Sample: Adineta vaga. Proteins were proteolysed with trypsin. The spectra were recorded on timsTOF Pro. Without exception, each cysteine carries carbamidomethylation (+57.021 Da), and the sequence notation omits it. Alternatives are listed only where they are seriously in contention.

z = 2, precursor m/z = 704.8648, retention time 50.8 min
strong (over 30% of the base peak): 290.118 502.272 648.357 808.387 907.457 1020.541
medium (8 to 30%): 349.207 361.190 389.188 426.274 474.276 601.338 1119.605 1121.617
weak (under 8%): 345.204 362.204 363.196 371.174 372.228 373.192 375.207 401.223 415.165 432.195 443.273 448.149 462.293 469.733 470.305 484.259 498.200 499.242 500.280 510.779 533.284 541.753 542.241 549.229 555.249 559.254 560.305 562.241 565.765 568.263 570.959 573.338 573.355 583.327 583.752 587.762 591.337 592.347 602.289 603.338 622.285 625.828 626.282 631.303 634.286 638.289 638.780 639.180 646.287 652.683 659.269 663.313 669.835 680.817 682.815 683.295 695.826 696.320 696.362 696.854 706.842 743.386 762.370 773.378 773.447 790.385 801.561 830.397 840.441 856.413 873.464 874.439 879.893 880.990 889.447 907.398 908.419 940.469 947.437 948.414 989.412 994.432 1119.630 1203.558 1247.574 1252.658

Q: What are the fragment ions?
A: 290.118 (b3), 349.207 (y3), 361.190 (a4), 371.174 (b4-H2O), 373.192 (internal-LVC), 389.188 (b4), 401.223 (internal-GMVL), 443.273 (internal-MVLV), 462.293 (y4), 474.276 (a5), 484.259 (b5-H2O), 502.272 (b5), 510.779 (y9²⁺), 560.305 (y10²⁺), 583.327 (b6-H2O), 591.337 (y5), 601.338 (b6), 625.828 (y11²⁺), 648.357 (y6), 790.385 (y7-H2O), 808.387 (y7), 889.447 (y8-H2O), 907.457 (y8), 947.437 (b9), 1020.541 (y9), 1119.605 (y10)

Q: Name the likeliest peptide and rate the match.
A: TGMVLVCGEITTK, almost certain